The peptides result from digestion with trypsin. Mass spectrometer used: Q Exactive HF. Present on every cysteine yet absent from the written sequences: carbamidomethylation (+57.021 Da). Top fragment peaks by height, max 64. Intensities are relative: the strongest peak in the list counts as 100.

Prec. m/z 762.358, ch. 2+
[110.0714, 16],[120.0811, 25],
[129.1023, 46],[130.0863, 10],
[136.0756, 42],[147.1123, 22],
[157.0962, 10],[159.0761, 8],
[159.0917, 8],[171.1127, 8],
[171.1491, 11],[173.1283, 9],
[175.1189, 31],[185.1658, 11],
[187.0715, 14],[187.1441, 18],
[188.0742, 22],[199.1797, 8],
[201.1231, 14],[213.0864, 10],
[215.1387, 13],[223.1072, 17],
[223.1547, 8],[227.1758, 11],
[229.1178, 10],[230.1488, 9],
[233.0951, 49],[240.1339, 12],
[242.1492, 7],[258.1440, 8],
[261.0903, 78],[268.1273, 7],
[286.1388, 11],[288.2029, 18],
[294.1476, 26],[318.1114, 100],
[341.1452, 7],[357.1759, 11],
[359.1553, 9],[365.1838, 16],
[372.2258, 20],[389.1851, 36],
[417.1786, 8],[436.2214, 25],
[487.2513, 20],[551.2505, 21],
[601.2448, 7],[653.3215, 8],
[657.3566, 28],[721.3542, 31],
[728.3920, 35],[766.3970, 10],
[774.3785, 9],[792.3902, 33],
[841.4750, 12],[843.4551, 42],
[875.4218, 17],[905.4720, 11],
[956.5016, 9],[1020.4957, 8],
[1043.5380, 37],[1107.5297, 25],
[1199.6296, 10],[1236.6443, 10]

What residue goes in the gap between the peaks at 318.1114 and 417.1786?
That is a gap of 99.0672, so it matches valine (V) (residue mass 99.0684).

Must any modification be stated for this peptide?
Yes, specifically oxidation on M14.

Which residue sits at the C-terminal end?
The residue is lysine (K).

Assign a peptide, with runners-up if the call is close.
MEGVSDIAGIDAAM[Oxidation]K - near certain

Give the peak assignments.
147.1123: y1 +K, 294.1476: y2 +M[Oxidation], 365.1838: y3 +A, 436.2214: y4 +A, 551.2505: y5 +D, 721.3542: y7 +GI, 792.3902: y8 +A, 905.4720: y9 +I, 1020.4957: y10 +D, 1107.5297: y11 +S, 261.0903: b2 +ME, 318.1114: b3 +G, 417.1786: b4 +V, 129.1023: y1-H2O, 130.0863: y1-NH3, 230.1488: y2-CH4SO, 372.2258: y4-CH4SO, 487.2513: y5-CH4SO, 657.3566: y7-CH4SO, 728.3920: y8-CH4SO, 774.3785: y8-H2O, 841.4750: y9-CH4SO, 956.5016: y10-CH4SO, 1043.5380: y11-CH4SO, 1199.6296: y13-CH4SO, 233.0951: a2, 389.1851: a4, 242.1492: internal IAG, 268.1273: internal EGV-H2O, 286.1388: internal EGV, 357.1759: internal DIAG, 359.1553: internal GVSD

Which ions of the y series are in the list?
y1, y2, y3, y4, y5, y7, y8, y9, y10 and y11.

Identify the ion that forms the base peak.
Peak m/z 318.1114 -> b3: the first 3 residues (MEG), charge 1+.

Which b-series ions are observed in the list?
b2, b3 and b4.